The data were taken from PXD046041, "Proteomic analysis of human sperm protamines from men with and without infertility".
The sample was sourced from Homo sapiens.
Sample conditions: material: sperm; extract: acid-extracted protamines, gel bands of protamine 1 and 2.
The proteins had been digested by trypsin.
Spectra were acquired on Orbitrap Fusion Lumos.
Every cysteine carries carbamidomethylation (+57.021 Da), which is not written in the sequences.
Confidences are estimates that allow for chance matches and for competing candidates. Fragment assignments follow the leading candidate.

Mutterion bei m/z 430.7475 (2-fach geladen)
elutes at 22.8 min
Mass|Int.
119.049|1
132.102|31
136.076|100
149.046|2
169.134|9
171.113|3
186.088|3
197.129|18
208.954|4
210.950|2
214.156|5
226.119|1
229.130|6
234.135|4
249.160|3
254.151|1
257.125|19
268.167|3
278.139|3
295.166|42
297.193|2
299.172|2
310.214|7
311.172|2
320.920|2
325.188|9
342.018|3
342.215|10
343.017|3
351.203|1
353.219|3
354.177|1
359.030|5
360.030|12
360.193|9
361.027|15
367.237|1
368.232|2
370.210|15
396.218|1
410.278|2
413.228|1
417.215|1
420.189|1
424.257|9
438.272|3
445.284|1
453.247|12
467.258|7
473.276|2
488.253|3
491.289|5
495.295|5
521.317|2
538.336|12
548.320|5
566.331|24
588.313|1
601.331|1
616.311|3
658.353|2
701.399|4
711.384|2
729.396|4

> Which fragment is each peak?
y1 132.10
imm(Y) 136.08
int. PV-CO 169.13
b2 171.11
int. GAG 186.09
int. PV 197.13
a3 214.16
int. GAP 226.12
int. GAGA 257.13
int. APV 268.17
y2 295.17
b4 299.17
int. GAPV 325.19
a5 342.22
int. PVY 360.19
b5 370.21
b6 467.26
y4-H2O 473.28
y4 491.29
a7 538.34
b7-H2O 548.32
b7 566.33
a8 701.40
b8-H2O 711.38
b8 729.40

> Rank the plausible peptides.
IGAGAPVYL (confident)

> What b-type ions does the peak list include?
b2, b4, b5, b6, b7 and b8.